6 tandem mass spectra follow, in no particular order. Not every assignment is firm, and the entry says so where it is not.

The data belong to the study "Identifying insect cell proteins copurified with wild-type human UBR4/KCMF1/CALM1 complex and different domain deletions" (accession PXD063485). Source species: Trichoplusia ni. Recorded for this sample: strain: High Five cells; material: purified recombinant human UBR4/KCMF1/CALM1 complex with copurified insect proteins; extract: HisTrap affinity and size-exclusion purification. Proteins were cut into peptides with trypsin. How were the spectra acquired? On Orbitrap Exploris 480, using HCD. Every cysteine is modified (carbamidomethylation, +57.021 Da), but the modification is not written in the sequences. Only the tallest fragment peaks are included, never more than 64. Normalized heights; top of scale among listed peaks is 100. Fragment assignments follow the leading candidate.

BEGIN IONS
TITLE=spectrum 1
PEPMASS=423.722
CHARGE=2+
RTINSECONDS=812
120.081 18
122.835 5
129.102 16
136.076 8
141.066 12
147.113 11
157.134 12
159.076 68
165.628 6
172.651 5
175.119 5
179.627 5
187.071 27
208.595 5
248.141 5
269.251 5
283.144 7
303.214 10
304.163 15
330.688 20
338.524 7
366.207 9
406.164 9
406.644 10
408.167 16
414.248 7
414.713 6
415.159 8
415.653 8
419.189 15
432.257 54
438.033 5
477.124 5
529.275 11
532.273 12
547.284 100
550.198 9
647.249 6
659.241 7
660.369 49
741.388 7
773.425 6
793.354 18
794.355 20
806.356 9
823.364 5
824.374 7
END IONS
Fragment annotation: none
Call: no peptide assigned

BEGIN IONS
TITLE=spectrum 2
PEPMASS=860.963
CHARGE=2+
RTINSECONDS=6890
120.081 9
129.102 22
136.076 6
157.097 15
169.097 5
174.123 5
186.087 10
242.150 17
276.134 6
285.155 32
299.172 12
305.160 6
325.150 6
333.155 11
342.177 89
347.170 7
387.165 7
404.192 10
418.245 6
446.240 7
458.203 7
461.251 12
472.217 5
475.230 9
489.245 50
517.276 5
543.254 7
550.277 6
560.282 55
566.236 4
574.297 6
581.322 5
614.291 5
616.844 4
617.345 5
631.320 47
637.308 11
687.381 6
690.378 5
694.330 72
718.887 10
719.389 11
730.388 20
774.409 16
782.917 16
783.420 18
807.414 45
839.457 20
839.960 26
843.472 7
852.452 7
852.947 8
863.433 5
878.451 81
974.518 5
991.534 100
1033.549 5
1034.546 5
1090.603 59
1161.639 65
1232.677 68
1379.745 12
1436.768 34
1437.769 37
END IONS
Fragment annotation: none
Call: not identified

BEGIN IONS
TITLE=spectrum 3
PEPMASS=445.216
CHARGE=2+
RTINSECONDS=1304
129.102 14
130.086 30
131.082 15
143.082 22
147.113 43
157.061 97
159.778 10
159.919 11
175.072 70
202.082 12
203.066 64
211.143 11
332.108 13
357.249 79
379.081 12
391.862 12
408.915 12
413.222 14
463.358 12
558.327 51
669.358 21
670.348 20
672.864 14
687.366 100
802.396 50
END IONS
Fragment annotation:
y1+: 147.113
y3+: 357.249
y5+: 558.327
y6+: 687.366
y7+: 802.396
b2+: 203.066
b3+: 332.108
y1-H2O+: 129.102
y1-NH3+: 130.086
y6-H2O+: 669.358
y6-NH3+: 670.348
a2+: 175.072
internal NS: 202.082
internal PL: 211.143
Call: SDENSPLK (prob. 0.90)
Calculated mass: 888.4189 Da | Protein: Translation initiation factor eIF2B subunit delta (LOC113496780, A0A7E5VUG7) | Organism: Trichoplusia ni | Order taken from the database: N4-S5, P6-L7

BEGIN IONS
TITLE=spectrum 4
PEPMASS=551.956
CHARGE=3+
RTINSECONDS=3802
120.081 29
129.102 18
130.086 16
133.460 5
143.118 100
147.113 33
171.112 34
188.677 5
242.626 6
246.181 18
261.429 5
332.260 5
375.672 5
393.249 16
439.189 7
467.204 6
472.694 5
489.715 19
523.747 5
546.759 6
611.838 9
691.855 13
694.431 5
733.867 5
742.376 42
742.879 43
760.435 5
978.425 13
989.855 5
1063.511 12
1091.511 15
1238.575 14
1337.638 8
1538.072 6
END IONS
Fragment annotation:
y1+: 147.113
y2+: 246.181
y3+: 393.249
y10++: 611.838
y11++: 691.855
y12++: 742.376
b2+: 171.112
y1-H2O+: 129.102
y1-NH3+: 130.086
y12-NH3++: 733.867
a2+: 143.118
imm. F: 120.081
y12++ isotope: 742.879
Call: AVTCARFNNNIFVK (prob. 0.90)
Calculated mass: 1652.8457 Da | Protein: Protein HIRA (LOC113508766, A0A7E5X5C0) | Organism: Trichoplusia ni | Order taken from the database: A1-V2, A5-I11

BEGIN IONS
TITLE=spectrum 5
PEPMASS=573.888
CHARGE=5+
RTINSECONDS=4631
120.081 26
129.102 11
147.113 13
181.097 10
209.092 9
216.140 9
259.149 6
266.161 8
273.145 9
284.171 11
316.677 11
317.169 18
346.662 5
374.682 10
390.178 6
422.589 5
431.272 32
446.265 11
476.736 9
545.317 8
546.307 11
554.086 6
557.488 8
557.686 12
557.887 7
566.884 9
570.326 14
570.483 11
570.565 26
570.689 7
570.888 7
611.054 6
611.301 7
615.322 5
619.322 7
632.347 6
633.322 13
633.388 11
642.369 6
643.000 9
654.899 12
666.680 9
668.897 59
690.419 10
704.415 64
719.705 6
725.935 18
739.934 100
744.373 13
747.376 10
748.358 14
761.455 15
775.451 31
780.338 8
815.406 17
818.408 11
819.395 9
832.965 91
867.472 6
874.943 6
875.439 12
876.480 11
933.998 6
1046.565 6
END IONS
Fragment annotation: none
Call: unidentified

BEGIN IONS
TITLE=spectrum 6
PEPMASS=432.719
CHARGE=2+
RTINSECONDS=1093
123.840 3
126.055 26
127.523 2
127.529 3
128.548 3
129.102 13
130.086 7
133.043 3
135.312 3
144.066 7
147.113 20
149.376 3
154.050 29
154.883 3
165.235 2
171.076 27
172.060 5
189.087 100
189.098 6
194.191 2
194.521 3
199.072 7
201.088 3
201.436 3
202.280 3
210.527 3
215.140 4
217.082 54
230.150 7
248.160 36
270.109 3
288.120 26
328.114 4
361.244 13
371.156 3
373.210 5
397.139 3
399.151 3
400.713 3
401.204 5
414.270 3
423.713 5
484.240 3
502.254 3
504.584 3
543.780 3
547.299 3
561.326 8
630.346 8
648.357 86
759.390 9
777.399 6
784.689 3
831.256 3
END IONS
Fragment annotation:
y1+: 147.113
y2+: 248.160
y3+: 361.244
y5+: 561.326
y6+: 648.357
y7+: 777.399
b2+: 217.082
y1-H2O+: 129.102
y1-NH3+: 130.086
y2-H2O+: 230.150
y4-H2O+: 414.270
y6-H2O+: 630.346
y7-H2O+: 759.390
b2-H2O+: 199.072
a2+: 189.087
prec-H2O++: 423.713
internal EA: 201.088
internal LT: 215.140
internal SEA-H2O: 270.109
internal SEA: 288.120
internal SEAL: 401.204
Call: SESEALTK (prob. 0.90)
Calculated mass: 863.4236 Da | Protein: BRCA2-interacting transcriptional repressor EMSY (LOC113493186, A0A7E5VEX5) | Organism: Trichoplusia ni | Order taken from the database: E4-A5